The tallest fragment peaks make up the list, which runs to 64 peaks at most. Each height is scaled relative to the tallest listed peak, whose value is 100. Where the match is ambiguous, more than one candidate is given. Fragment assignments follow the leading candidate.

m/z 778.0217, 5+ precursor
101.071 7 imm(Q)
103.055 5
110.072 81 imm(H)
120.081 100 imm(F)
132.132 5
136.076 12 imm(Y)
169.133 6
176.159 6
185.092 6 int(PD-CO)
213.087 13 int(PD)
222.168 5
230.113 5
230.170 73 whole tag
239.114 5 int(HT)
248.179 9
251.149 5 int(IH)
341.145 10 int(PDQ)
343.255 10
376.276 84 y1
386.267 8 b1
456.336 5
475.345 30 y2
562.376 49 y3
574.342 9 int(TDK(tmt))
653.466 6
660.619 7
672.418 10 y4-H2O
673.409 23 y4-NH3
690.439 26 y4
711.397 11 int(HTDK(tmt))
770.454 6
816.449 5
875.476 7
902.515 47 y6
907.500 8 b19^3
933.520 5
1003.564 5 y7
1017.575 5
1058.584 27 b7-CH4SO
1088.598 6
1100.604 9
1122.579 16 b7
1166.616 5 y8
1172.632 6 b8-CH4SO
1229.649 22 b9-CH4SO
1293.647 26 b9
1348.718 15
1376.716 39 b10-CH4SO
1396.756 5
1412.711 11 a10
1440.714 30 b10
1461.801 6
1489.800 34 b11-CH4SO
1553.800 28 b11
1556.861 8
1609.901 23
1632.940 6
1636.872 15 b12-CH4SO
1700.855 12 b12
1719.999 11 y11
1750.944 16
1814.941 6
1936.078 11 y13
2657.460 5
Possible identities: {"(tmt)-RM(ox)PITYDNGFLFIHTDK(tmt)PVYTPDQSVK(tmt)": "99%"}
Modified residues: a TMT 6/10/11-plex tag on the N-terminus, oxidation on M2, a TMT 6/10/11-plex tag on K17 and a TMT 6/10/11-plex tag on K27
Monoisotopic mass: 3885.0744 Da
Precursor mass error: -0.6 ppm
Bonds covered: 15 of 26
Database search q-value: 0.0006
Organism: Homo sapiens

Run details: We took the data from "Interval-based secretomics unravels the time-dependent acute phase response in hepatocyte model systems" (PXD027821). Source species: Homo sapiens. The sample: material: secretome (cell culture supernatant). Protease used: trypsin. Acquisition was done on Q Exactive.